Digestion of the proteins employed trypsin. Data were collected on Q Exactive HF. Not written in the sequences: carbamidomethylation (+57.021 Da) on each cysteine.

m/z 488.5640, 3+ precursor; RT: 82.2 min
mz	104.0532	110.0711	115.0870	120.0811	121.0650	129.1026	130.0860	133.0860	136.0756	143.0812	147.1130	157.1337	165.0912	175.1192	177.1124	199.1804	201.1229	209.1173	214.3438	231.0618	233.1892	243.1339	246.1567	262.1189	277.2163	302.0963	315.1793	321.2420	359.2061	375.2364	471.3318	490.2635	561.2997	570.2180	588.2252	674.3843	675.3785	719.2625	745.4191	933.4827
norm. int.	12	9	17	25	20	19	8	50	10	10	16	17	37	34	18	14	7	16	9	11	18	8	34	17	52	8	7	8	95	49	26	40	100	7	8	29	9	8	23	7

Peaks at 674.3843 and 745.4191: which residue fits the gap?
A residue mass of 71.0371, that of alanine (A), matches the observed gap of 71.0348.

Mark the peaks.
{"y1 +R": 175.12, "y3 +SL": 375.24, "y4 +D": 490.26, "y5 +A": 561.30, "y6 +I": 674.38, "y7 +A": 745.42, "y9 +GM": 933.48, "b2 +AA": 143.08, "b7": 588.23, "b8 +M": 719.26, "b7-H2O": 570.22, "a2": 115.09, "int(ADD)": 302.10, "Imm-M": 104.05}

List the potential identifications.
AADDASGMAIADSLR
Est. probability: 99%
Close rivals: n/a

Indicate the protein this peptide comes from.
Flagellin (flaB, A0AAI8MNV5), residues 41 to 55.

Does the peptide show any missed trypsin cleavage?
No site was missed.

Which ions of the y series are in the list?
y1, y3, y4, y5, y6, y7 and y9.